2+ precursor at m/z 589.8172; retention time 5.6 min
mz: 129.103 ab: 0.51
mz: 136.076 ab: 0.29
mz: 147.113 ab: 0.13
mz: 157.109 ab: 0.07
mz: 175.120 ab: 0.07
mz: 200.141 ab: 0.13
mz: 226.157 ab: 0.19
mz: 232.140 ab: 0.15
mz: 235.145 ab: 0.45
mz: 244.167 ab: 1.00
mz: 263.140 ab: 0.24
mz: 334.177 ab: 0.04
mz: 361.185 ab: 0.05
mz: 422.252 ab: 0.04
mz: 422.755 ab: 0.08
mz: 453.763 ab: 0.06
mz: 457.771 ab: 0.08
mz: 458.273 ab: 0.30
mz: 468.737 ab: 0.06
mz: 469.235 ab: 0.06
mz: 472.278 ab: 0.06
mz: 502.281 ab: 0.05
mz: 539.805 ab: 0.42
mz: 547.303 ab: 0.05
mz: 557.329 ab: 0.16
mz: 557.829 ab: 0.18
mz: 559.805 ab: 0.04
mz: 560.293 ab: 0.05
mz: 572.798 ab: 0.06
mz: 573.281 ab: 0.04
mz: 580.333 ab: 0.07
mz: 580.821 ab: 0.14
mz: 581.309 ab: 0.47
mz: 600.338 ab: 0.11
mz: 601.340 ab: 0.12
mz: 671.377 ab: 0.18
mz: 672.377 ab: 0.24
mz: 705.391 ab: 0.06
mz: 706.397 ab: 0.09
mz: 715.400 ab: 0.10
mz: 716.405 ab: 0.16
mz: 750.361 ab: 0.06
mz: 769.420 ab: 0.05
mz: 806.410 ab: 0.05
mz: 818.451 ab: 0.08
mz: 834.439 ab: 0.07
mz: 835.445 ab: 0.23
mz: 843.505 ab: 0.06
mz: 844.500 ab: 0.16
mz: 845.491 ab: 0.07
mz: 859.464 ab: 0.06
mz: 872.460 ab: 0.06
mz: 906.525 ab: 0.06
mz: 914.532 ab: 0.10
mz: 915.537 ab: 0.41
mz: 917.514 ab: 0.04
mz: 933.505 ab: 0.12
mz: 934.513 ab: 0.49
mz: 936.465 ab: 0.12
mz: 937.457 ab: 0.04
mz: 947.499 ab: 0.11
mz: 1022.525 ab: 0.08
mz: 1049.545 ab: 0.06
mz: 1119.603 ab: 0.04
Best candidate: RYLKQEEGR
Confidence in the match: high, 90%
PTMs: none | Chemical formula: C50H83N17O16 | Precursor mass error: -0.4 ppm | Matched intensity: 19% | Backbone bonds with an ion: 5 of 8 | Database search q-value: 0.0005 | Observed mass: 1177.620 Da | Order not shown by the fragments: L3-E6
Assigned peaks: 581.309 is prec-NH3^2, 136.076 is imm(Y), 672.377 is b5-NH3, 232.140 is y2, 580.821 is prec-H2O^2, 947.499 is b7, 1022.525 is y8, 818.451 is b6, 157.109 is y1-H2O, 175.120 is y1, 859.464 is y7, 361.185 is y3
Apparently also in the isolation window: VYAKKDEVPK (2+, m/z 588.84): 147.113 is y1, 244.167 is y2, 263.140 is b2, 334.177 is b3, 472.278 is y4, 705.391 is b6, 715.400 is y6, 834.439 is b7, 914.532 is y8, 933.505 is b8

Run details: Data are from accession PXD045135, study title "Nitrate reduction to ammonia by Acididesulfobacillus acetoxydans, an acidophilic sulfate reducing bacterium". Derived from Acididesulfobacillus acetoxydans. For digestion, trypsin was used. Measured on Orbitrap Exploris 480 (HCD).